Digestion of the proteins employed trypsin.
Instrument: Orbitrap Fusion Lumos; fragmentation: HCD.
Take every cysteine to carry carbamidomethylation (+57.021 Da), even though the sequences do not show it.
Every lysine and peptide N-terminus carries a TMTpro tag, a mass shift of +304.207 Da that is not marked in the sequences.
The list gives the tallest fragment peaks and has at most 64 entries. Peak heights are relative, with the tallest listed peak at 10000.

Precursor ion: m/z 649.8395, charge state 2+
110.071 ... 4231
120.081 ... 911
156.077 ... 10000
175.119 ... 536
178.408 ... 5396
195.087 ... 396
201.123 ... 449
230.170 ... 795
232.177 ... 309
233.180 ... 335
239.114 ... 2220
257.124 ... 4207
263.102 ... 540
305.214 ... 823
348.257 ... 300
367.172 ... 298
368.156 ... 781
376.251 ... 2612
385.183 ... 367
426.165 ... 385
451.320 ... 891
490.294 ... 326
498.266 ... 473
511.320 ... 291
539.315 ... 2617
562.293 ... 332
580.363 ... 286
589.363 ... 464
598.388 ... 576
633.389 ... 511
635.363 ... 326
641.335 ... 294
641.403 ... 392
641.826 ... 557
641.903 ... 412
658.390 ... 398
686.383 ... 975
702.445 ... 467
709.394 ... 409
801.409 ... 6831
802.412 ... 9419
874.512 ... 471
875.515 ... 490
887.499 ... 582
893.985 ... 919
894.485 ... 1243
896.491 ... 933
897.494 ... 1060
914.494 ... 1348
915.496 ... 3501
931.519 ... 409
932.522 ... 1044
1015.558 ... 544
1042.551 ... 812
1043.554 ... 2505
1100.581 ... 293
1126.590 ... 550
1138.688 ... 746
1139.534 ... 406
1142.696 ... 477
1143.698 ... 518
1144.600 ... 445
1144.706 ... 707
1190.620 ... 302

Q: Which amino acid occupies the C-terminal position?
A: The residue is histidine (H).

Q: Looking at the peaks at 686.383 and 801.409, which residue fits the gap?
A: Measured gap 115.026 versus residue mass 115.027: a match to aspartate (D).

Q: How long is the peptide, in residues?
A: Peptide length = 8 residues.

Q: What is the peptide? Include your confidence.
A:
1. AYFDLQTH, 99%

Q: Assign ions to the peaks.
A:
156.077 y1
257.124 y2
385.183 y3
498.266 y4
376.251 b1
539.315 b2
686.383 b3
801.409 b4
914.494 b5
1042.551 b6
239.114 y2-H2O
367.172 y3-H2O
368.156 y3-NH3
896.491 b5-H2O
348.257 a1
511.320 a2
658.390 a3
263.102 internal FD
426.165 internal YFD
110.071 imm(H)
120.081 imm(F)
305.214 cleaved tag
897.494 b5-H2O isotope

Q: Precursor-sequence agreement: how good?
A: By calculation the m/z is 649.8386, which means an error of +1.3 ppm.

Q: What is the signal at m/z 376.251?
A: Peak at m/z 376.251, assigned b1: the first residue (A), charge 1+.

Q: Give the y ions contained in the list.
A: y1, y2, y3 and y4.